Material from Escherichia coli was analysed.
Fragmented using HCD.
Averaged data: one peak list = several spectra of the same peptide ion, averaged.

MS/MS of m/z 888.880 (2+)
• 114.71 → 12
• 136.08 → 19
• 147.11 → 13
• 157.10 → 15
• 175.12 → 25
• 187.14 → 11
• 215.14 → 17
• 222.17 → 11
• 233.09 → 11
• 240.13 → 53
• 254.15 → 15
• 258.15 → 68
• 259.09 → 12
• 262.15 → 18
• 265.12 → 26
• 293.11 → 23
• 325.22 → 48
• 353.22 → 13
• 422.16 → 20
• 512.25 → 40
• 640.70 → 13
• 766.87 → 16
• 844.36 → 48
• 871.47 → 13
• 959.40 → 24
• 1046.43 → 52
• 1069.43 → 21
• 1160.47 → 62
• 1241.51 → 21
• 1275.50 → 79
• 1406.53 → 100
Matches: {"VGTIMDNSDC(+57.02)TASYSR": 0.99}
Mods: carbamidomethylation on C10 | Calculated monoisotopic mass: 1775.7454 Da | Source protein: UPF0381 protein YfcZ (yfcZ, P0AD33) | Taxon: Escherichia coli
Interpreted peaks: immonium Y (136.08), b(2) (157.10), y(1) (175.12), int TI-CO (187.14), int TI (215.14), b(3)-H2O (240.13), b(3) (258.15), y(2) (262.15), b(4)-H2O (353.22), y(4) (512.25), y(7) (844.36), y(8) (959.40), y(9) (1046.43), y(10) (1160.47), y(11) (1275.50), y(12) (1406.53)